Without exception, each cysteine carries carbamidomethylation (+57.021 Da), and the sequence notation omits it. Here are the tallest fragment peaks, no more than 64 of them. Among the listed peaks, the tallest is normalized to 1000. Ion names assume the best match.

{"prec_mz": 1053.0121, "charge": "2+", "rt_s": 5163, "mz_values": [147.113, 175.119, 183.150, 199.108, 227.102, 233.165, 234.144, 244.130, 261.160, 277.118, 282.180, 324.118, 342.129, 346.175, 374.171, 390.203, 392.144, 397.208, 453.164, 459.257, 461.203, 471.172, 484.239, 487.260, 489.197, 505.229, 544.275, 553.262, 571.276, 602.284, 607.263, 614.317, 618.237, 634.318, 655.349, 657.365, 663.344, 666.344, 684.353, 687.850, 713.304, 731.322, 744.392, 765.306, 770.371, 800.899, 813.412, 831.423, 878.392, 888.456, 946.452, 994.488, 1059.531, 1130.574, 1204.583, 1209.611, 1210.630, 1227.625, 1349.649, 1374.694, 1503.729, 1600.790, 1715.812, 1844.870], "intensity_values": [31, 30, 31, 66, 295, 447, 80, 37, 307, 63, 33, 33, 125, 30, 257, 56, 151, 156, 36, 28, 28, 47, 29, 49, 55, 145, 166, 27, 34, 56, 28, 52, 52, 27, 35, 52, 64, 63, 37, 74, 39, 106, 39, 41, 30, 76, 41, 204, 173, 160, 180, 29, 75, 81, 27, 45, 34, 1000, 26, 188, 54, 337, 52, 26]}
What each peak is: 147.113 [y1], 234.144 [y2], 397.208 [y3], 544.275 [y4], 657.365 [y5], 744.392 [y6], 831.423 [y7], 946.452 [y8], 1059.531 [y9], 1130.574 [y10], 1227.625 [y11], 614.317 [y11++], 1374.694 [y12], 687.850 [y12++], 1503.729 [y13], 1600.790 [y14], 800.899 [y14++], 1715.812 [y15], 1844.870 [y16], 261.160 [b2], 390.203 [b3], 505.229 [b4], 602.284 [b5], 731.322 [b6], 878.392 [b7], 813.412 [y7-H2O], 1209.611 [y11-H2O], 233.165 [a2], 199.108 [internal PE-CO], 227.102 [internal PE], 277.118 [internal FE], 282.180 [internal PAI], 324.118 [internal EDP-H2O], 342.129 [internal EDP], 374.171 [internal PEF], 392.144 [internal FED], 471.172 [internal EDPE], 484.239 [internal PAIDS], 489.197 [internal FEDP], 571.276 [internal PAIDSS], 655.349 [internal PEFPAI]
ID: LFEDPEFPAIDSSIFYSK
Reliability: 0.99
Could also be: none
Modified residues: none
Calculated mass: 2104.0041 Da
Precursor mass error: +2.6 ppm
Intensity explained: 85%
Cleavages seen: 16 of 17
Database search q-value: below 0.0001
Source protein: Calpain-A (100119123, A0A7M7J1S0)
Observed mass: 2104.010 Da

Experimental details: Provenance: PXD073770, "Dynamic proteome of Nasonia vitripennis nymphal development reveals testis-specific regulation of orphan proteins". The sample is from Nasonia vitripennis. For digestion, trypsin was used. Data acquired on Q Exactive HF.